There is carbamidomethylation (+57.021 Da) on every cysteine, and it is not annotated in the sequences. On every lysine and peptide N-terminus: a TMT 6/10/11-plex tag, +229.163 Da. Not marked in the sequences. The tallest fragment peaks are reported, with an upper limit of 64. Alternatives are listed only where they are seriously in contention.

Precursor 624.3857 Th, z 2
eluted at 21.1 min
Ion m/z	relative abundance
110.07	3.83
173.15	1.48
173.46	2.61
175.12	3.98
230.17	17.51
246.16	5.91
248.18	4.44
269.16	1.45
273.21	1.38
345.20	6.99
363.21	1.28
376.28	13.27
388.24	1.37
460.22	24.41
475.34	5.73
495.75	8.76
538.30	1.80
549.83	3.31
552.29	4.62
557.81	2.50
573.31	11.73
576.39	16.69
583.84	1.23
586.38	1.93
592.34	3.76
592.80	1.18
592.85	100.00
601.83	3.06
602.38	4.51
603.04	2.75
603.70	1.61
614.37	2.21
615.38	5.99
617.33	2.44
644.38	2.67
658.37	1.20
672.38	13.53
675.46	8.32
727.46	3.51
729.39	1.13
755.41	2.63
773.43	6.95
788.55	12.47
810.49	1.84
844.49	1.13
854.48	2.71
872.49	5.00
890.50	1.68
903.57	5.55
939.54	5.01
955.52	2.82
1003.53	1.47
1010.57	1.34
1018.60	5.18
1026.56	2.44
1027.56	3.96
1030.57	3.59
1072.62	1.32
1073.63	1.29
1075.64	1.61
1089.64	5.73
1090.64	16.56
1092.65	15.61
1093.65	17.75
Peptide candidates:
- DDLVTVK (99%)
Modifications: only the fixed ones | Explained intensity: 38% | Protein: Dihydrolipoyllysine-residue succinyltransferase component of 2-oxoglutarate dehydrogenase complex, mitochondrial (DLST, P36957) | Observed mass: 1246.757 Da | Stretches of unproven order: none
Labelled peaks:
- tag ion, 230.17
- b1, 345.20
- y1, 376.28
- b2, 460.22
- y2, 475.34
- b3, 573.31
- y3, 576.39
- prec-H2O++, 615.38
- a4, 644.38
- b4, 672.38
- y4, 675.46
- b5-H2O, 755.41
- b5, 773.43
- y5, 788.55
- a6, 844.49
- b6-H2O, 854.48
- b6, 872.49
- y6, 903.57

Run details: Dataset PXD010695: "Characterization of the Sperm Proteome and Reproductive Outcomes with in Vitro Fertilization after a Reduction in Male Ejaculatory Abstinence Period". Organism of origin: Homo sapiens. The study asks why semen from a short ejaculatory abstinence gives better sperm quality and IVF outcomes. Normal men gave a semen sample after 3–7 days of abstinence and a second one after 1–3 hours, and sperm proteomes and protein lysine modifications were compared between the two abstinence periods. Sample details: material: sperm from semen; clinical group: normal. The digest was prepared with trypsin. Peptides were fragmented with HCD and the spectra were recorded on Orbitrap Fusion.